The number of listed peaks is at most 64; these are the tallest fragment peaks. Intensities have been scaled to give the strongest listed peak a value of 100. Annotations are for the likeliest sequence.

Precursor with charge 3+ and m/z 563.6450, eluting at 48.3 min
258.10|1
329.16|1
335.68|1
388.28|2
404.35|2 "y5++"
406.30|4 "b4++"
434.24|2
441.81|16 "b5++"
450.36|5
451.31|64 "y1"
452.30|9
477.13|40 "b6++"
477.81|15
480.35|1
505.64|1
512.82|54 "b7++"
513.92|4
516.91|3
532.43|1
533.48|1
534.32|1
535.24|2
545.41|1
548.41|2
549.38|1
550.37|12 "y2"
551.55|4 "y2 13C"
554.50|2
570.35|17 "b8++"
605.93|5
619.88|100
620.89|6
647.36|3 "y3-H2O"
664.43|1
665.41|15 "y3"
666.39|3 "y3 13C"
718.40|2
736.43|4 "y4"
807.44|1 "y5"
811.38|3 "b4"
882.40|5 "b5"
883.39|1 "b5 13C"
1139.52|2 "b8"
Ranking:
#1 [TMTpro]-M[Oxidation]MEVAAADVK[TMTpro] (leaning)
#2 [TMTpro]-MM[Oxidation]EVAAADVK[TMTpro] (doubtful)
Too few site-determining ions to place the modification firmly.
Neutral mass: 1687.913 Da

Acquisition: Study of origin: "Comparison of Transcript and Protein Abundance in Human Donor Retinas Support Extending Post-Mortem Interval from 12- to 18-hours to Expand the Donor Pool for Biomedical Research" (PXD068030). Material from Homo sapiens was analysed. Sample conditions: material: retina (macular punch inferior to fovea); mixed in multiplex: post-mortem interval 12 h and 18 h, 7 donors; fraction: high pH fraction 22% acetonitrile. Digestion enzyme: trypsin. Instrument = Orbitrap Eclipse; fragmentation = CID. Fragment tolerance: 0.5 m/z.